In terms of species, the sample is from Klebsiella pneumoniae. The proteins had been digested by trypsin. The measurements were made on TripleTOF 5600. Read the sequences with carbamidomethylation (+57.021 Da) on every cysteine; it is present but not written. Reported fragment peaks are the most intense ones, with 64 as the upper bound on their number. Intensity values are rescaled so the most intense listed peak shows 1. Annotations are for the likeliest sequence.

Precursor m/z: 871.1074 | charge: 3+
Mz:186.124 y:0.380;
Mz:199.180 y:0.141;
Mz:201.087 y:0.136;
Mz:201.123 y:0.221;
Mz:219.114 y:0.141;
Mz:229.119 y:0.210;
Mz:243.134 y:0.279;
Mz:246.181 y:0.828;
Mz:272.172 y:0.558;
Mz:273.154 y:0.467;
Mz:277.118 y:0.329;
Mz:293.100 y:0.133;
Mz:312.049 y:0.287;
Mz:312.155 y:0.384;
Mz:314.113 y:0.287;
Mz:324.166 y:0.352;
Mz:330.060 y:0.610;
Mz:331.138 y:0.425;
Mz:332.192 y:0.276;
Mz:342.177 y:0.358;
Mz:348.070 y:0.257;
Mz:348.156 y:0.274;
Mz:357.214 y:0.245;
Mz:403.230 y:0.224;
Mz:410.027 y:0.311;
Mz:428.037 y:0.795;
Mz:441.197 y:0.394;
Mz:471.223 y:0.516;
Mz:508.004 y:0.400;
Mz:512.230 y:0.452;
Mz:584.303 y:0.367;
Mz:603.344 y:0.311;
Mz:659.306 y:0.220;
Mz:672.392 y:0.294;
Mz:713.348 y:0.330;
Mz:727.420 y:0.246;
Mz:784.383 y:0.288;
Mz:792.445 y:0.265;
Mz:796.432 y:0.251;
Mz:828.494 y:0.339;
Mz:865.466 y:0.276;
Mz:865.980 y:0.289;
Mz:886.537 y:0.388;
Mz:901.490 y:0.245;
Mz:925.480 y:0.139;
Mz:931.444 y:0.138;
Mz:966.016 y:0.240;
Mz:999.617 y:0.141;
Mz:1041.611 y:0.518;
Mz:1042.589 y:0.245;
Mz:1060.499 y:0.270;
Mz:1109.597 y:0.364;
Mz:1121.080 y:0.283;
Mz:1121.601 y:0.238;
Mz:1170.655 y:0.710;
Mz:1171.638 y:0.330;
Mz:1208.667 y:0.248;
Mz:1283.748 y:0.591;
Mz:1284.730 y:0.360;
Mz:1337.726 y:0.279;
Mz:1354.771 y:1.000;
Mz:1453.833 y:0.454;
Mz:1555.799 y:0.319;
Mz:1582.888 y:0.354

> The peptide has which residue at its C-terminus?
K = lysine.

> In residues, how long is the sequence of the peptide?
Its length is 23 residues.

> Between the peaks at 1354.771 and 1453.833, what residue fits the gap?
The gap comes to 99.062. The residue that fits is valine (V), residue mass 99.068.

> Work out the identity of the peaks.
246.181 → y2
672.392 → y6
828.494 → y7
1041.611 → y9
1170.655 → y10
1283.748 → y11
1354.771 → y12
1453.833 → y13
727.420 → y13++
1582.888 → y14
865.466 → y15++
273.154 → b3
357.214 → y3-H2O
1337.726 → y12-NH3
1121.080 → y20-H3PO4++
342.177 → b4-H3PO4
471.223 → b5-H3PO4
584.303 → b6-H3PO4
713.348 → b7-H3PO4
784.383 → b8-H3PO4
931.444 → b9-H3PO4
1060.499 → b10-H3PO4
186.124 → int. GK
201.087 → int. EA
201.123 → int. TV
219.114 → int. AF
229.119 → int. EV
243.134 → int. EL
277.118 → int. FE
348.156 → int. EAF

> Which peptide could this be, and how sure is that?
SGKS[+79.9663]ELEAFEVALENVRPTVEVK
Probability correct: 0.95
Close rivals: S[+79.9663]GKSELEAFEVALENVRPTVEVK (0.05)
Localization is not certain.

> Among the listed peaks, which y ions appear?
y2, y6, y7, y9, y10, y11, y12, y13, y14 and y15.